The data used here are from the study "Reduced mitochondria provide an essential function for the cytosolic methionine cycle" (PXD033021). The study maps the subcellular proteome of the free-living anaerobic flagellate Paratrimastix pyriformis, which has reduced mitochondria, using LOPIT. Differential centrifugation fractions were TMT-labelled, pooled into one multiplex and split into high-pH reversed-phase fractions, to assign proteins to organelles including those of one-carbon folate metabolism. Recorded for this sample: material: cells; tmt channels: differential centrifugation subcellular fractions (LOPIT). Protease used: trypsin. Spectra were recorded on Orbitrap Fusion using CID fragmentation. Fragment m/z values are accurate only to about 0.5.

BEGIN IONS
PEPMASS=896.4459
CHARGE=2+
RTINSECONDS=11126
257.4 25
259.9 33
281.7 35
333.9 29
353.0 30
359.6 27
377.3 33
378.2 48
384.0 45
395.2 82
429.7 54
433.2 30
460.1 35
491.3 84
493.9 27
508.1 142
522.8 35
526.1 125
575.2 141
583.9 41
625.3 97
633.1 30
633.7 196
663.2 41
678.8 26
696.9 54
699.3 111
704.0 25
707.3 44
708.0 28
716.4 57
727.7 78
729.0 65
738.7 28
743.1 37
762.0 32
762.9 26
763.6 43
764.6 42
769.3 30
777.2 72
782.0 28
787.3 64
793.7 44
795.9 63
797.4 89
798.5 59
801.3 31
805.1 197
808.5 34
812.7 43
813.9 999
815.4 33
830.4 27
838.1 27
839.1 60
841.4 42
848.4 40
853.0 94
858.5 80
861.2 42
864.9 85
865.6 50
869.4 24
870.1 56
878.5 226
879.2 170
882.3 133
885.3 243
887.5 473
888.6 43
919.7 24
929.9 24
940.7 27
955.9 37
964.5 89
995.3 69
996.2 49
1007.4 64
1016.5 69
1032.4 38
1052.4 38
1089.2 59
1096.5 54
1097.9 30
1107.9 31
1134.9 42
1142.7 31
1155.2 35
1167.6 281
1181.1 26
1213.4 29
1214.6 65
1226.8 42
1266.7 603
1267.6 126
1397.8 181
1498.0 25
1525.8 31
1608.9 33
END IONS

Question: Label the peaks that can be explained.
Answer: y3 = 395.2 | y4 = 526.1 | y5 = 625.3 | y7 = 797.4 | b5 = 882.3 | b7 = 1096.5 | b8 = 1167.6 | b9 = 1266.7 | b10 = 1397.8 | b11 = 1525.8 | y3-NH3 = 378.2 | y4-H2O = 508.1 | b12-H2O = 1608.9 | precursor-H2O²⁺ = 887.5 | y7+i = 798.5 | b9+i = 1267.6

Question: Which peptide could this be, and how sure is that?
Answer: [TMT6plex]-FFEDNLTAVMQTF (prob. 99%)

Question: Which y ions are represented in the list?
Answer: y3, y4, y5 and y7.